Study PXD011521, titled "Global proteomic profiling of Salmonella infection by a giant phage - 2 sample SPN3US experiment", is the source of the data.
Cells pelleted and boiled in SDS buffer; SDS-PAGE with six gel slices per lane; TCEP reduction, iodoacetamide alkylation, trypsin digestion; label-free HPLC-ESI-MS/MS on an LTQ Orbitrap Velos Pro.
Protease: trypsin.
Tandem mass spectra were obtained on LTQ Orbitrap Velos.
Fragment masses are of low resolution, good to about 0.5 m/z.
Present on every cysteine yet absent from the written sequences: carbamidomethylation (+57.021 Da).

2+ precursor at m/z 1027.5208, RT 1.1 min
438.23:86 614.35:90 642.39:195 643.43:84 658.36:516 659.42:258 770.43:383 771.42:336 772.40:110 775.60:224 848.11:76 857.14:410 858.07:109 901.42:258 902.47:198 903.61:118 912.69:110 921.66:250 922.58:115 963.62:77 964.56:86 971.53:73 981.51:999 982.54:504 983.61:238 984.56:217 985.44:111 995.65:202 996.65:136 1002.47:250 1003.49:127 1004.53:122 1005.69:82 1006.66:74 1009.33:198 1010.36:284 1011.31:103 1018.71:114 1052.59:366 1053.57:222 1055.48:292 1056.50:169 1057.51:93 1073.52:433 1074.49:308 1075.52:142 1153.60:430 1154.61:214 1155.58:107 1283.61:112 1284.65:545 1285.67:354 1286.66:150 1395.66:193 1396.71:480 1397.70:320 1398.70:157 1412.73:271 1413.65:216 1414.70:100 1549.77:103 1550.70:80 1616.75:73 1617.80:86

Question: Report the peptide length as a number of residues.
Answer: 17 residues in total.

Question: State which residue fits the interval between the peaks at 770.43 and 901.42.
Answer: Observed difference: 130.99. Matching residue: methionine (M). Residue mass: 131.04.

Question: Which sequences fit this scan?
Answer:
- LVEYHQMTAPLIGYYQK, confident

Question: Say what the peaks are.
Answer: 981.51 y8, 1284.65 y11, 658.36 y5, 982.54 y8+i, 1396.71 b12, 1073.52 b9, 1153.60 y10, 857.14 y14(2+), 770.43 b6, 1052.59 y9, 1285.67 y11+i, 771.42 y6, 1397.70 b12+i, 1074.49 b9+i, 1055.48 b9-18, 1412.73 y12, 659.42 y5+i, 901.42 b7, 1002.47 b8, 921.66 y15(2+), 775.60 y13(2+), 1053.57 y9+i, 1413.65 y12+i, 1154.61 y10+i, 642.39 b5, 1395.66 y12-17, 1003.49 b8+i, 1018.71 parent-18(2+), 1283.61 b11, 772.40 y6+i, 1549.77 y13, 614.35 a5, 438.23 y3, 964.56 y8-17, 1617.80 b14+i, 643.43 b5+i, 1550.70 y13+i, 963.62 y8-18, 848.11 y14-18(2+), 1616.75 b14

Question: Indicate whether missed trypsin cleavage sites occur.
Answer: No site was missed.